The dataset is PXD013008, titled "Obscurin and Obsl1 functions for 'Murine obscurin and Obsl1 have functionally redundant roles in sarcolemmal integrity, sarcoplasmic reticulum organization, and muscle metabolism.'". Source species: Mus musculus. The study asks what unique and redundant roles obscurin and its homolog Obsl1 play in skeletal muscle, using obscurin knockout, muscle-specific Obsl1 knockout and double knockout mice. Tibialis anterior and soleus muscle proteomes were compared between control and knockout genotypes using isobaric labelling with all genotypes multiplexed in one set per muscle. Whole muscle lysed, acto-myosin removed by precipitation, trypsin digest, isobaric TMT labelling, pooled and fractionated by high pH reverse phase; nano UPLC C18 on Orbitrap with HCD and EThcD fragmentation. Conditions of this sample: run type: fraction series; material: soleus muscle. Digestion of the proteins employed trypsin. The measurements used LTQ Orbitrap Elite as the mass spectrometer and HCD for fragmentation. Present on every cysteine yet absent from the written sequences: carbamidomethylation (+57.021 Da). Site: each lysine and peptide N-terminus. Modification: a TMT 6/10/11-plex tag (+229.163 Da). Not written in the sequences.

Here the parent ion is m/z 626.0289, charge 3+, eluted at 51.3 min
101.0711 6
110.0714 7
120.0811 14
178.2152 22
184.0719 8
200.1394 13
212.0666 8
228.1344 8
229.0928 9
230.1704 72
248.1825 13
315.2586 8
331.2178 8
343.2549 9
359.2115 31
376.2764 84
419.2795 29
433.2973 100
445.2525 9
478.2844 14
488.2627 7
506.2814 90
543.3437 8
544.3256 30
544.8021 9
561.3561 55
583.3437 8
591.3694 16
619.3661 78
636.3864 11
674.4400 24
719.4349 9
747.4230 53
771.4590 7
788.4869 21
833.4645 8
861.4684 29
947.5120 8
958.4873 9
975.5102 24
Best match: EFLQNNLNLQGK
Conf.: firm, 99%
Formula: C78[13C]8H140N20[15N]2O24
Precursor mass error: +1.5 ppm
Cleavages seen: 11 of 11
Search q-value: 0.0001
Organism: Mus musculus
Order not shown by the fragments: none
Peak identities: 101.0711 immonium Q | 120.0811 immonium F | 200.1394 internal NL-CO | 228.1344 internal NL | 229.0928 internal NN | 230.1704 whole tag | 331.2178 a1 | 359.2115 b1 | 376.2764 y1 | 433.2973 y2 | 478.2844 a2 | 506.2814 b2 | 543.3437 y3-H2O | 544.3256 y3-NH3 | 561.3561 y3 | 591.3694 a3 | 619.3661 b3 | 674.4400 y4 | 747.4230 b4 | 771.4590 y5-NH3 | 788.4869 y5 | 861.4684 b5 | 947.5120 a6 | 958.4873 b6-NH3 | 975.5102 b6